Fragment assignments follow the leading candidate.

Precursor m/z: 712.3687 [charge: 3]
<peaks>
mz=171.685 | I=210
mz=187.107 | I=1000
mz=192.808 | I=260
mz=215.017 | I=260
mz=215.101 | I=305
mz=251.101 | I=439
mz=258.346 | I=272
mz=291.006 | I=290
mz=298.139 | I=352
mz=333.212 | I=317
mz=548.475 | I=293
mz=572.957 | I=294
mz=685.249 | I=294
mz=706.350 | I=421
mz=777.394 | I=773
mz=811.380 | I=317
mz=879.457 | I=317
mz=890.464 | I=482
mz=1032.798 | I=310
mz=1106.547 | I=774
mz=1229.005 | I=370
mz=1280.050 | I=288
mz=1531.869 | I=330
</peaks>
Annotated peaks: y3 +SVK = 333.212, y6 +NQM = 706.350, y7 +A = 777.394, y8 +L = 890.464, y10 +SE = 1106.547, b2 +DV = 215.101, b3-18 = 298.139, a2 = 187.107
Best candidate: DVTIGETITVSELANQMSVK
Conf.: 0.90
Lower-ranked matches: n/a
Elemental formula: C90H155N23O34S
Theoretical neutral mass: 2134.0828 Da
Mass error: +0.7 ppm
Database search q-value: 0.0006
Precursor neutral mass: 2134.084 Da
Residues the ladder does not order: D1-V2, T3-V10, S11-E12, N15-M17, S18-K20

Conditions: Protease used: trypsin. These are HCD spectra acquired on Orbitrap Fusion Lumos.